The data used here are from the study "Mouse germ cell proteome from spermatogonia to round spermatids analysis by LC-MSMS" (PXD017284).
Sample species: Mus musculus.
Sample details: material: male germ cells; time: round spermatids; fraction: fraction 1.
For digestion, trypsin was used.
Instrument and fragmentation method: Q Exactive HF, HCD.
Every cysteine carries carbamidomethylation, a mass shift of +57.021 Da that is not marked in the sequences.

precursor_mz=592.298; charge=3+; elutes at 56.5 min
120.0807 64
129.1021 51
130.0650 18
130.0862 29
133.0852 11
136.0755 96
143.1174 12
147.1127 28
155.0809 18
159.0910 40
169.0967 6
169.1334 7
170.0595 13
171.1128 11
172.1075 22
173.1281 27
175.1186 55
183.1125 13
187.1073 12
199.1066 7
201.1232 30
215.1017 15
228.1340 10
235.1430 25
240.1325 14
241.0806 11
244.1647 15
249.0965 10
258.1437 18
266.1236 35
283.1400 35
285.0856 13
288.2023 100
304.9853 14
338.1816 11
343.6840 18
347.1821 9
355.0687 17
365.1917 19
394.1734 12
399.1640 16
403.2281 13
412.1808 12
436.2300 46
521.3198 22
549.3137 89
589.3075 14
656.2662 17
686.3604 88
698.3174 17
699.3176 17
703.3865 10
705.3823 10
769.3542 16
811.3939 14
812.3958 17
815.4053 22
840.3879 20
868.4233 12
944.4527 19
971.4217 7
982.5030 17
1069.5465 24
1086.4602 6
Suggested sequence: HQVALPGQEEPWDIR
P(correct): 0.99
Elemental formula: C79H119N23O24
Theoretical neutral mass: 1773.8798 Da
Bonds covered: 12 of 14
Protein match: Ubiquitin-related modifier 1 (Urm1, Q9D2P4)
Residues: 25-39
Organism: Mus musculus
Measured neutral mass: 1773.872 Da
Ion assignments: 288.2023 = y2; 549.3137 = b5; 686.3604 = y5; 175.1186 = y1; 436.2300 = b4; 159.0910 = imm. W; 266.1236 = b2; 283.1400 = int. PGQ; 815.4053 = y6; 521.3198 = a5; 944.4527 = y7; 365.1917 = b3; 343.6840 = y5^2+; 399.1640 = int. PWD; 589.3075 = y4; 403.2281 = y3; 412.1808 = int. PGQE; 249.0965 = b2-17; 703.3865 = b7; 347.1821 = b3-18